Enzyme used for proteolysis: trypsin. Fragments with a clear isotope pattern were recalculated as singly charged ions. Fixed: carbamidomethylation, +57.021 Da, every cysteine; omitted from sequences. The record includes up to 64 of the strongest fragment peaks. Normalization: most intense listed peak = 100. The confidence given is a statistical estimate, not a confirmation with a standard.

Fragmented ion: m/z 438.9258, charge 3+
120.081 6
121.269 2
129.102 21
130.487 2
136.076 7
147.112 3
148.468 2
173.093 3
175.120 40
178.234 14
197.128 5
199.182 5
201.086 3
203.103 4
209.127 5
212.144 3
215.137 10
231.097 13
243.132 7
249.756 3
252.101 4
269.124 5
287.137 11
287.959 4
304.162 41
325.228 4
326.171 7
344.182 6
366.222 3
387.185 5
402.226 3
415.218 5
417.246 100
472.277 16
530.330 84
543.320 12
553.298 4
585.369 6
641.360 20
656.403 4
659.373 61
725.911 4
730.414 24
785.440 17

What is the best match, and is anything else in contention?
IKTELAELLER
ID confidence: 0.99

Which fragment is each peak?
m/z 173.093: int(AE-CO)
m/z 175.120: y1
m/z 201.086: int(AE)
m/z 203.103: int(TE-CO)
m/z 209.127: y3²⁺
m/z 231.097: int(TE)
m/z 243.132: int(EL)
m/z 287.137: y2-NH3
m/z 304.162: y2
m/z 325.228: b3-H2O
m/z 326.171: int(TEL-H2O)
m/z 344.182: int(TEL)
m/z 415.218: int(TELA)
m/z 417.246: y3
m/z 472.277: b4
m/z 530.330: y4
m/z 641.360: y5-H2O
m/z 656.403: b6
m/z 659.373: y5
m/z 730.414: y6
m/z 785.440: b7

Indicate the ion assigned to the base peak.
The signal at m/z 417.246 is annotated y3: the last 3 residues (LER), charge 1+.

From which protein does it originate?
Dihydroorotate dehydrogenase (quinone), mitochondrial (LOC113497949, A0A7E5VZR1, Trichoplusia ni), residues 367 to 377.

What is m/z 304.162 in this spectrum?
The identity of the m/z 304.162 peak is y2: the last 2 residues (ER), charge 1+.

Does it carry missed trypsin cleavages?
Missed after K2; count 1.